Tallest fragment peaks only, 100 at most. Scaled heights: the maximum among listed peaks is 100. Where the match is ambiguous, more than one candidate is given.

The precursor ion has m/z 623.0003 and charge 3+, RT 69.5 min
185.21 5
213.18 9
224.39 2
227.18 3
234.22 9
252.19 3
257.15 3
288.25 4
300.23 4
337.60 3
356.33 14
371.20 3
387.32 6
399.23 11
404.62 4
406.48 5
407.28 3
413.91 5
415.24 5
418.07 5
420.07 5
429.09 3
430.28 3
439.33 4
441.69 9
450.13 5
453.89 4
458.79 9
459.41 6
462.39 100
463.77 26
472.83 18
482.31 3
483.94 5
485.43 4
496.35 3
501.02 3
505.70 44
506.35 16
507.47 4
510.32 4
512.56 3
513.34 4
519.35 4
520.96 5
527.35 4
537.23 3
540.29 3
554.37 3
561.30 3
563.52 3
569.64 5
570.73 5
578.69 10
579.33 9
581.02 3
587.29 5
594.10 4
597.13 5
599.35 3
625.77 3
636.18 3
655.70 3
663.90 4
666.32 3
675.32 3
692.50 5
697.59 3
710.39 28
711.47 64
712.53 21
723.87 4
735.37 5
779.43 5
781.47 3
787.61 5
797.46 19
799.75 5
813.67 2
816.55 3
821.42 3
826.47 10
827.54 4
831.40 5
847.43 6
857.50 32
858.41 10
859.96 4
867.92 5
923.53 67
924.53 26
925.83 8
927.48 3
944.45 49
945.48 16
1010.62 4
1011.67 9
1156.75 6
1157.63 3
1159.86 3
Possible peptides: {"GGHFPTIFSPDPNLVLR": 0.99}
PTMs: none
Elemental formula: C87H131N23O23
Fragment matches: 462.39: y8²⁺ | 923.53: y8 | 711.47: y6 | 944.45: b9 | 505.70: y9²⁺ | 857.50: b8 | 710.39: b7 | 463.77: b9-H2O²⁺ | 924.53: y8 M+1 | 712.53: y6 M+1 | 472.83: b9²⁺ | 945.48: b9 M+1 | 399.23: b4 | 858.41: b8 M+1 | 826.47: y7 | 578.69: b11²⁺ | 387.32: y3 | 1010.62: y9 | 288.25: y2 | 827.54: y7 M+1 | 252.19: b3 | 482.31: y4-H2O

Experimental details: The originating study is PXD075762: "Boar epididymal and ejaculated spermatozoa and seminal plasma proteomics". The sample originates from Sus scrofa domesticus. The protein sample was treated with trypsin for digestion. The peptide ions were fragmented by CID; the mass spectrometer was LTQ Orbitrap Velos. Fragment masses are of low resolution, good to about 0.5 m/z.